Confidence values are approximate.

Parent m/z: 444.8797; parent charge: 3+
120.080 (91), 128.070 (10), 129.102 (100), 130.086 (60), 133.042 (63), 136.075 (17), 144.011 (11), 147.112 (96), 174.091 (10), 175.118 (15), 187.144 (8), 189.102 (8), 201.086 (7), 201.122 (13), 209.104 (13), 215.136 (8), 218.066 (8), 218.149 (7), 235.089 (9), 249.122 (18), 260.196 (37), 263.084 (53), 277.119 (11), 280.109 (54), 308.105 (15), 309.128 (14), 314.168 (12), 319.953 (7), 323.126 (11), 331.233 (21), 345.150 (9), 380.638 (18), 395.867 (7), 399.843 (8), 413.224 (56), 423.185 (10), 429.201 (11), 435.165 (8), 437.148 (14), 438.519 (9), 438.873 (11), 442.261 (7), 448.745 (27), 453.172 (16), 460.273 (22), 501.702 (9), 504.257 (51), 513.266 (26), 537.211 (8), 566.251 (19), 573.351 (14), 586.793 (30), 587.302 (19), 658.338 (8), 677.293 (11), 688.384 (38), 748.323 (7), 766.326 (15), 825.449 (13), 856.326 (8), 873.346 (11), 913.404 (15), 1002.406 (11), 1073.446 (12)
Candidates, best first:
  C[Carbamidomethyl]FEAHDIEALK - 99%
Molecular formula: C58H89N15O19S
Mass error: -0.5 ppm
Bonds covered: 10 of 10
Peak assignments:
147.112,y_1
260.196,y_2
331.233,y_3
460.273,y_4
573.351,y_5
688.384,y_6
825.449,y_7
413.224,y_7^2
448.745,y_8^2
513.266,y_9^2
586.793,y_10^2
308.105,b_2
437.148,b_3
323.126,b_5^2
380.638,b_6^2
873.346,b_7
1002.406,b_8
501.702,b_8^2
1073.446,b_9
129.102,y_1-H2O
130.086,y_1-NH3
442.261,y_4-H2O
504.257,y_9-H2O^2
133.042,a_1
280.109,a_2
438.873,precursor-H2O^3
201.086,int EA
209.104,int AH
249.122,int FE-CO
277.119,int FE
314.168,int IEA
453.172,int EAHD
120.080,immonium F

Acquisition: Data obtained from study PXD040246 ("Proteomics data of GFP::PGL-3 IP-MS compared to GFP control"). organism=Caenorhabditis elegans. Conditions of this sample: material: embryos; treatment: heat stress (26 °C); extract: GFP-Trap immunoprecipitation. The proteins had been digested by trypsin. Mass spectrometer: Orbitrap Exploris 480. Fragmentation method: HCD.